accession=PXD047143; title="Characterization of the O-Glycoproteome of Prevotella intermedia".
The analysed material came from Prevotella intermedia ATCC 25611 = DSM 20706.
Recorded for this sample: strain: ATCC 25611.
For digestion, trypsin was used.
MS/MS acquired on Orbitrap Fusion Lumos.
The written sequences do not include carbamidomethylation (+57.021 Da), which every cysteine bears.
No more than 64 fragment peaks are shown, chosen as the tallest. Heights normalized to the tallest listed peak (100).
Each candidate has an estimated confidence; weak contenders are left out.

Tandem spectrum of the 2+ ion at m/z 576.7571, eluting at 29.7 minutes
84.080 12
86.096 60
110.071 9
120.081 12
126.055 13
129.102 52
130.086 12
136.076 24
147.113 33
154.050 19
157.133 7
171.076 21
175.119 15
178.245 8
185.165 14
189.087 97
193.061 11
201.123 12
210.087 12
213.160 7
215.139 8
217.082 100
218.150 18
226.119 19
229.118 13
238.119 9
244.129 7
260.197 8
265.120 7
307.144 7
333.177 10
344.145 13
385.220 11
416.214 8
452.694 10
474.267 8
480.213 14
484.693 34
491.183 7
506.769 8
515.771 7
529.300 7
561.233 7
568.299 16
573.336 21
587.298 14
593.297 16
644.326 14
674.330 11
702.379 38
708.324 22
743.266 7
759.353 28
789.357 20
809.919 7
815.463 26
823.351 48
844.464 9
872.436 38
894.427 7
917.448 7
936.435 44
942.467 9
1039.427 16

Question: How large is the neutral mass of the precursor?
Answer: 1151.500 Da, i.e. (m/z − 1.00728) × 2.

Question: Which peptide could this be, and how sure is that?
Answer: SELDDLM[Oxidation]DAK (confident)

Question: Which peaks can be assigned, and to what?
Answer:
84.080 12 immonium K-NH3
86.096 60 immonium L/I
110.071 9 unknown
120.081 12 unknown
126.055 13 unknown
129.102 52 y1-H2O
130.086 12 y1-NH3
136.076 24 unknown
147.113 33 y1
154.050 19 unknown
157.133 7 unknown
171.076 21 unknown
175.119 15 unknown
178.245 8 unknown
185.165 14 unknown
189.087 97 a2
193.061 11 unknown
201.123 12 y2-NH3
210.087 12 unknown
213.160 7 unknown
215.139 8 unknown
217.082 100 b2
218.150 18 y2
226.119 19 unknown
229.118 13 int LD
238.119 9 unknown
244.129 7 unknown
260.197 8 unknown
265.120 7 unknown
307.144 7 unknown
333.177 10 y3
344.145 13 int LDD
385.220 11 unknown
416.214 8 y4-CH4SO
452.694 10 unknown
474.267 8 unknown
480.213 14 y4
484.693 34 unknown
491.183 7 int DDLM[Oxidation]
506.769 8 unknown
515.771 7 unknown
529.300 7 y5-CH4SO
561.233 7 unknown
568.299 16 unknown
573.336 21 unknown
587.298 14 unknown
593.297 16 y5
644.326 14 y6-CH4SO
674.330 11 unknown
702.379 38 unknown
708.324 22 y6
743.266 7 unknown
759.353 28 y7-CH4SO
789.357 20 unknown
809.919 7 unknown
815.463 26 unknown
823.351 48 y7
844.464 9 unknown
872.436 38 y8-CH4SO
894.427 7 unknown
917.448 7 unknown
936.435 44 y8
942.467 9 unknown
1039.427 16 unknown

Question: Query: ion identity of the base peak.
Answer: The m/z 217.082 peak is b2, meaning the first 2 residues (SE), charge 1+.